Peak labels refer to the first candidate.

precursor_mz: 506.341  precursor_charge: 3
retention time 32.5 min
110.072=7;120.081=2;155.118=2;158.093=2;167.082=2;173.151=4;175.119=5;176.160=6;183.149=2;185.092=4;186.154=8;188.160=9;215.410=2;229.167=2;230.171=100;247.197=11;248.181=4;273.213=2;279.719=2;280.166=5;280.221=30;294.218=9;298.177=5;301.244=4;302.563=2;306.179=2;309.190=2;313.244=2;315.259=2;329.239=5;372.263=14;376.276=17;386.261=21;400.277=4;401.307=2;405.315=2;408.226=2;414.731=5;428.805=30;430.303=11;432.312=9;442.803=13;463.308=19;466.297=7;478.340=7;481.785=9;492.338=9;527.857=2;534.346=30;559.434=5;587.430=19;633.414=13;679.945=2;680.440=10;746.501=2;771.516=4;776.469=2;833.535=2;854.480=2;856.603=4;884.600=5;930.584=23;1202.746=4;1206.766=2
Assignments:
376.276	y1
463.308	y2
534.346	y3
633.414	y4
746.501	y5
833.535	y6
930.584	y7
587.430	b1
294.218	b1++
771.516	b3
386.261	b3++
884.600	b4
442.803	b4++
492.338	b5++
527.857	b6++
559.434	a1
856.603	a4
280.166	int. PSL-H2O
298.177	int. PSL
230.171	tag ion
Possible identities: {"[TMT6plex]-K[TMT6plex]PSLVASK[TMT6plex]": "confident, 99%"}
Chemical formula: C61[13C]12H128N13[15N]3O17
Calculated monoisotopic mass: 1515.9957 Da
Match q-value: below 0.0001
From protein: cAMP-regulated phosphoprotein 19 (Arpp19, P56212)
Location: 102-109
Protein's organism: Mus musculus

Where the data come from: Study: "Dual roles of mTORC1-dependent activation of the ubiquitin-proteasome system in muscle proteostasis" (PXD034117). The sample was sourced from Mus musculus. Digestion protease: trypsin. For these measurements the instrument was Q Exactive HF.